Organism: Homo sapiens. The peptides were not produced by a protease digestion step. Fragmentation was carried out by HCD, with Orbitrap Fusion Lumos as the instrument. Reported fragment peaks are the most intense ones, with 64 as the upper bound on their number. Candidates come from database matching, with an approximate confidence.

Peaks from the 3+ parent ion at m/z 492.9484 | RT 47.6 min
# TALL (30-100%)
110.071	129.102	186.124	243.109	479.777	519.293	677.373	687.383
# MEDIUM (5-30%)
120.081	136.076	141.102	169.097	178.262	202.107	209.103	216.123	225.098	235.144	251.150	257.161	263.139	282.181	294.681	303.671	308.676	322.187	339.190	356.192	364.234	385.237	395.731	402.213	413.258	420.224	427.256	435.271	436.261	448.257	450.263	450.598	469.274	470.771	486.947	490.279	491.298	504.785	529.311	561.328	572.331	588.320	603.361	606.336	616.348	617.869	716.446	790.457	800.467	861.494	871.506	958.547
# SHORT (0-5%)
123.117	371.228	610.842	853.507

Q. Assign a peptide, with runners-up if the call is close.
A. AGKYVPAIAHLIHS
Confidence: almost certain, 99%
Not ruled out: none

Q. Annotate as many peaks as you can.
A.
110.071	H immonium
120.081	b3-18(2+)
136.076	Y immonium
141.102	PA-28 internal
169.097	PA internal
186.124	GK internal
209.103	AH internal
225.098	y2-18
235.144	y4(2+)
243.109	y2
251.150	HL internal
257.161	b3
263.139	YV internal
282.181	PAI internal
303.671	y5(2+)
308.676	b6(2+)
322.187	IAH internal
339.190	y6(2+)
356.192	y3
364.234	HLI internal
395.731	y7(2+)
402.213	b4-18
420.224	b4
435.271	IAHL internal
448.257	GKYV internal
450.263	y12(3+)
450.598	y12(3+) iso1
469.274	y4
470.771	y9-18(2+)
479.777	y9(2+)
486.947	parent-18(3+)
490.279	PAIAH internal
491.298	a5
504.785	b10(2+)
519.293	b5
529.311	y10(2+)
561.328	b11(2+)
588.320	y5-18
603.361	PAIAHL internal
606.336	y5
610.842	y11(2+)
616.348	b6
617.869	b12(2+)
677.373	y6
687.383	b7
790.457	y7
800.467	b8
861.494	y8
871.506	b9
958.547	y9